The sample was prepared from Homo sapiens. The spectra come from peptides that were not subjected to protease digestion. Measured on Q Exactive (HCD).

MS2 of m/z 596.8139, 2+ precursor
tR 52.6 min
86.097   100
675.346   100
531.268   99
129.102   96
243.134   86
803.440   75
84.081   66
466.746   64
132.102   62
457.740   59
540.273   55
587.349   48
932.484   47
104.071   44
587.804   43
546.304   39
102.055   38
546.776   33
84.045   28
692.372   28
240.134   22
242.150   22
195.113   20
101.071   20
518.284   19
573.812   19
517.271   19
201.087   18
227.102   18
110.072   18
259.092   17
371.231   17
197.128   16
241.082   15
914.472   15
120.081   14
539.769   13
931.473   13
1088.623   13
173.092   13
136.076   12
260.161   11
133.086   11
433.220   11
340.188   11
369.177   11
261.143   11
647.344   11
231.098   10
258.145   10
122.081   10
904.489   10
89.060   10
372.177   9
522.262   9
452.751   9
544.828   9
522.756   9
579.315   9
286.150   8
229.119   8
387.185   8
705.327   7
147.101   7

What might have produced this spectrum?
REFLEKEEL
Assignment confidence: firm

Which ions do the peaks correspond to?
132.102 -> y1 | 261.143 -> y2 | 518.284 -> y4 | 286.150 -> b2 | 433.220 -> b3 | 546.304 -> b4 | 675.346 -> b5 | 803.440 -> b6 | 932.484 -> b7 | 466.746 -> b7++ | 531.268 -> b8++ | 243.134 -> y2-H2O | 372.177 -> y3-H2O | 914.472 -> b7-H2O | 457.740 -> b7-H2O++ | 522.262 -> b8-H2O++ | 522.756 -> b8-NH3++ | 904.489 -> a7 | 587.804 -> p-H2O++ | 231.098 -> int. EE-CO | 240.134 -> int. EK-H2O | 241.082 -> int. EE-H2O | 258.145 -> int. EK | 259.092 -> int. EE | 369.177 -> int. EKE-H2O | 371.231 -> int. LEK | 387.185 -> int. EKE | 84.045 -> imm(E-H2O) | 84.081 -> imm(K-NH3) | 86.097 -> imm(L/I) | 102.055 -> imm(E) | 120.081 -> imm(F)

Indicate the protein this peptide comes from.
Sorting nexin-1 (SNX1, Q13596), residues 262 to 270.

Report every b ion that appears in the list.
b2, b3, b4, b5, b6, b7 and b8.

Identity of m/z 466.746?
The annotation at m/z 466.746 is b7++, which stands for the first 7 residues (REFLEKE), charge 2+.